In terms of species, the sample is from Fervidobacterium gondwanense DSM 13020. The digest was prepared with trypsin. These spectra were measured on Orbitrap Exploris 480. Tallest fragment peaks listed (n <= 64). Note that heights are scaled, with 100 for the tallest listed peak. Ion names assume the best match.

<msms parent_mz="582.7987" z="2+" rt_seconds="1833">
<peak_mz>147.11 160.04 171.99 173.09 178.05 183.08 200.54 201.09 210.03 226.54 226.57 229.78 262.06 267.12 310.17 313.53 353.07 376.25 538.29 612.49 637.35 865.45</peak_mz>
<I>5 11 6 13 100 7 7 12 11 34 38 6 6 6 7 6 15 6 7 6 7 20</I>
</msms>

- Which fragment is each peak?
  * 865.45 = y7
* 173.09 = a2
* 201.09 = b2
* 538.29 = y4
* 310.17 = y2
* 183.08 = b2-H2O
* 637.35 = y5
* 147.11 = y1

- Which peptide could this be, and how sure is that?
  EAVNNVEVYK
Certainty: high

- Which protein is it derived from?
  Fibronectin type-III domain-containing protein (SAMN02745226_00129, A0A1M7RTP7), residues 77 to 86.

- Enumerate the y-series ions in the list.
  y1, y2, y4, y5 and y7.